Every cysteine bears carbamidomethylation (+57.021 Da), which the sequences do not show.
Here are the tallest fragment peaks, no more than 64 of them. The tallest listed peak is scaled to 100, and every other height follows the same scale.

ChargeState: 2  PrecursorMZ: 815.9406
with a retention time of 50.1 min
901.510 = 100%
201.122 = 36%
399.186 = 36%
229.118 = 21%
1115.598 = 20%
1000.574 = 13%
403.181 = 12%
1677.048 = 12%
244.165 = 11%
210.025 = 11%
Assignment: DLSTVDVPAGVSVFPK
Conf.: probable
Molecular formula: C74H119N17O24; Precursor error: +3.2 ppm; Matched intensity: 92%; Bond coverage: 5 of 15; Taxon: Amycolatopsis mediterranei; Neutral mass: 1629.867 Da
Labelled peaks: y9 (901.51) | a2 (201.12) | b4-H2O (399.19) | b2 (229.12) | y11 (1115.60) | y10 (1000.57) | int(STVD) (403.18) | y2 (244.17)

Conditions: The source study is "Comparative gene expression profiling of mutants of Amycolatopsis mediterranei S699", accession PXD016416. The sample comes from Amycolatopsis mediterranei S699. Cells lysed in SDS/DTT buffer with heat-freeze cycles and bead beating, acetone/TCA precipitation, trypsin digestion (in-solution or in-gel), nanoLC C18 reversed-phase with data-dependent MS/MS on an Orbitrap. Experimental condition: material: cells. Enzyme: trypsin. Acquisition instrument: Q Exactive.